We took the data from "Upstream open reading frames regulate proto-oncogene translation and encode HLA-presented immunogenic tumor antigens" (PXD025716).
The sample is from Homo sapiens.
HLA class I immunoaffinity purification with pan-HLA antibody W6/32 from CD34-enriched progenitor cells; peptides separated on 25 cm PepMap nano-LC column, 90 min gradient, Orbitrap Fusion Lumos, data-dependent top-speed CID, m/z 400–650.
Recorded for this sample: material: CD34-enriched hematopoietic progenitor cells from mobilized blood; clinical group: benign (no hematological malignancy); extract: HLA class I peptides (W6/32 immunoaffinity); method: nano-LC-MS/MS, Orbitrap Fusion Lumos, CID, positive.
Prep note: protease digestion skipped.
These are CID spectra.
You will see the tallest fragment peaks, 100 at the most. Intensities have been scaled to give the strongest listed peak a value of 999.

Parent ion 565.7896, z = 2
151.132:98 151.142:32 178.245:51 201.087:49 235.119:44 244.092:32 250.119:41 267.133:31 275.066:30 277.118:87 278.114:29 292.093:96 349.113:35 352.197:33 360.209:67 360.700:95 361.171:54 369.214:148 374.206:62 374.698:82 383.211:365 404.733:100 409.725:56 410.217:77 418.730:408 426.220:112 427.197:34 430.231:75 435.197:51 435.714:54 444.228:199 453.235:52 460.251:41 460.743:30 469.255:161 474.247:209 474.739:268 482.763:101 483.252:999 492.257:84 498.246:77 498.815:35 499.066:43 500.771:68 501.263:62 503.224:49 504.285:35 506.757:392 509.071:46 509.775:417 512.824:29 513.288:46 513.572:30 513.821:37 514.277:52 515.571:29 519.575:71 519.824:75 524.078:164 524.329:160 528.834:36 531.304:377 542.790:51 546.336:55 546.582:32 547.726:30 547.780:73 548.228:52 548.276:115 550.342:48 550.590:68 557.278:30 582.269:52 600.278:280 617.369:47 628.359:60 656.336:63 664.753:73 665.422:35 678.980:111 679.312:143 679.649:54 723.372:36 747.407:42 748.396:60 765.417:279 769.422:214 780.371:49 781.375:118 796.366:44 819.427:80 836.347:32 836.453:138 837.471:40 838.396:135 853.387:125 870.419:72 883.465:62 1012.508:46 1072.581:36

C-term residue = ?
Phenylalanine, symbol F.

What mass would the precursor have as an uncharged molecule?
Using (m/z − 1.00728) × 2, the mass is 1129.565 Da.

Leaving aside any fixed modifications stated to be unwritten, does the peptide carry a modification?
No modification to report.

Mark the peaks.
201.09 internal AE
235.12 internal PH
277.12 y(2)-H2O
374.21 b(6)-H2O^2
374.70 b(6)-NH3^2
383.21 b(6)^2
409.73 b(7)-H2O^2
410.22 b(7)-NH3^2
418.73 b(7)^2
435.20 internal PHAE
474.25 b(8)-H2O^2
474.74 b(8)-NH3^2
483.25 b(8)^2
503.22 y(4)
514.28 b(4)-NH3
531.30 b(4)
557.28 precursor-NH3^2
582.27 y(5)-H2O
600.28 y(5)
628.36 b(5)
747.41 b(6)-H2O
748.40 b(6)-NH3
765.42 b(6)
819.43 b(7)-NH3
836.45 b(7)

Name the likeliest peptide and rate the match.
- QRVFPHAEF	very high

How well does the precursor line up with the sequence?
The theoretical m/z is 565.7907, which gives an error of -2.0 ppm.

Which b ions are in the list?
b4, b5, b6, b7 and b8.

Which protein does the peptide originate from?
ATPase family AAA domain-containing protein 2 (ATAD2, Q6PL18), residues 721 to 729.

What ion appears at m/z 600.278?
Identity of m/z 600.278: y(5) - the last 5 residues (PHAEF), charge 1+.